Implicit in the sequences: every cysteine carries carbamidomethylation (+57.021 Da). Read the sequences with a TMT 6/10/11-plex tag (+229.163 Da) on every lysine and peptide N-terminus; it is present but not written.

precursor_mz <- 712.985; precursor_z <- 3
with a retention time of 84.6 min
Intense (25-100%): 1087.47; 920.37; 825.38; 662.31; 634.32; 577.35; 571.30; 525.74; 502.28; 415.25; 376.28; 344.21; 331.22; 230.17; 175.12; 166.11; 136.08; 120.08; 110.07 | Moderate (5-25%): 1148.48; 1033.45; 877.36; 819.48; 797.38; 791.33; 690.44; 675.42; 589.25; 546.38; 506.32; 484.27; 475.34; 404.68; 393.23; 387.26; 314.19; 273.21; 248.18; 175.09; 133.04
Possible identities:
1) NASCYFDIEW(ox)CDRR (confidence 75%)
2) another sequence or form (confidence 25%)
Precursor neutral mass: 2135.933 Da
Identified fragments:
120.08	immonium F
133.04	immonium C(cam)
136.08	immonium Y
166.11	y2^2+
175.12	y1
230.17	tag ion
314.19	y2-NH3
331.22	y2
344.21	b1
387.26	a2
404.68	y5^2+
415.25	b2
484.27	b3-H2O
502.28	b3
525.74	y7^2+
589.25	y4-NH3
634.32	a4
662.31	b4
791.33	y5-NH3
797.38	a5
825.38	b5
920.37	y6-NH3
1033.45	y7-NH3
1087.47	b7
1148.48	y8-NH3

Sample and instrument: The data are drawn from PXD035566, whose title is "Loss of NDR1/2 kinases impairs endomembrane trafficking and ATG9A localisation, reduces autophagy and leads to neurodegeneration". The sample was prepared from Mus musculus. Conditions of this sample: strain: C57BL/6J background; material: hippocampus; time: postnatal day 20; extract: total proteome (phospho-enrichment flow-through), high-pH reversed-phase fraction; tmt mix: 5 control and 5 Ndr1/2 double knockout hippocampi; fraction: high-pH fraction 4. Digestion was done with trypsin. The instrument was Orbitrap Eclipse, and the fragmentation method was HCD.